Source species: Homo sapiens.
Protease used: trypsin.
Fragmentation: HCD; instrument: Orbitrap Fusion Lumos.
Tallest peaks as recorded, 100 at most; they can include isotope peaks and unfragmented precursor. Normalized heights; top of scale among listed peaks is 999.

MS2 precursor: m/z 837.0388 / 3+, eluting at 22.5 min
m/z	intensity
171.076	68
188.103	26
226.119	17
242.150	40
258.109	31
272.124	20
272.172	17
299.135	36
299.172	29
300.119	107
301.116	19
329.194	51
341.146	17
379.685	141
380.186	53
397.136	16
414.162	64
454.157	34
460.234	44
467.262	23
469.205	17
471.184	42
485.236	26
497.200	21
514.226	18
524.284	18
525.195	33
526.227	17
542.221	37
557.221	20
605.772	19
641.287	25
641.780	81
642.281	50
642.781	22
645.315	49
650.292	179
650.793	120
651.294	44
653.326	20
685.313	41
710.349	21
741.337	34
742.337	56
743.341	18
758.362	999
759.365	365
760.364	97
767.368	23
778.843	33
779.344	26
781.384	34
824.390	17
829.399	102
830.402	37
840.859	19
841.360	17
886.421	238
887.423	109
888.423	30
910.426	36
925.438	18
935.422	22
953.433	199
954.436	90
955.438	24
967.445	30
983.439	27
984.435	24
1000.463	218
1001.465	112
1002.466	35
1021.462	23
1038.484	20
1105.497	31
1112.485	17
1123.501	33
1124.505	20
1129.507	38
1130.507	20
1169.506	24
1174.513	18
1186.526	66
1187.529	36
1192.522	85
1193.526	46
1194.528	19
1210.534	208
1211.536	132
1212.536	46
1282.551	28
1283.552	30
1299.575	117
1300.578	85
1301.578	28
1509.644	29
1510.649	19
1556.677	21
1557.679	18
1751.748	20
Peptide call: GDAGPAGP(+15.99)KGEP(+15.99)GSP(+15.99)GENGAP(+15.99)GQMGPR (65%); another sequence or form (35%)
Labelled peaks:
ion	m/z
y2 +PR	272.17
y3 +G	329.19
y4 +M	460.23
y6 +GQ	645.32
y7 +P(+15.99)	758.36
y7^2+	379.69
y8 +A	829.40
y9 +G	886.42
y10 +N	1000.46
y11 +E	1129.51
y12 +G	1186.53
y13 +P(+15.99)	1299.58
y13^2+	650.29
y16 +P(+15.99)GS	1556.68
y16^2+	778.84
b4	301.12
b6 +PA	469.21
b7 +G	526.23
b9 +P(+15.99)K	767.37
b10 +G	824.39
b11 +E	953.43
b13 +P(+15.99)G	1123.50
b14 +S	1210.53
b14^2+	605.77
b17 +P(+15.99)GE	1509.64
b19^2+ +NG	840.86
b20 +A	1751.75
y7-NH3	741.34
y10-NH3	983.44
y11-NH3	1112.49
y12-NH3	1169.51
y13-NH3	1282.55
y13-H2O^2+	641.29
y13-NH3^2+	641.78
b11-H2O	935.42
b13-H2O	1105.50
b14-H2O	1192.52
a11	925.44
int GP(+15.99)	171.08
int AGP	226.12
int P(+15.99)K	242.15
int P(+15.99)GS	258.11
int P(+15.99)GQ	299.14
int GP(+15.99)K	299.17
int GEP(+15.99)	300.12
int DAGP	341.15
int P(+15.99)GEN	414.16
int PAGP(+15.99)K	467.26
int P(+15.99)GENG	471.18
int PAGP(+15.99)KG	524.28
int P(+15.99)GENGA	542.22
int P(+15.99)GSP(+15.99)GE	557.22
y7^2+ 13C	380.19
y13-NH3^2+ 13C	642.28
y13-NH3^2+ 13C2	642.78
y13^2+ 13C	650.79
y13^2+ 13C2	651.29
y7 13C	759.37
y7 13C2	760.36
y16^2+ 13C	779.34
y8 13C	830.40
b19^2+ 13C	841.36
y9 13C	887.42
y9 13C2	888.42
b11 13C	954.44
b11 13C2	955.44
y10-NH3 13C	984.44
y10 13C	1001.47
y10 13C2	1002.47
b13 13C	1124.51
y11 13C	1130.51
y12 13C	1187.53
b14-H2O 13C	1193.53
b14-H2O 13C2	1194.53
b14 13C	1211.54
b14 13C2	1212.54
y13-NH3 13C	1283.55
y13 13C	1300.58
y13 13C2	1301.58
b17 13C	1510.65
y16 13C	1557.68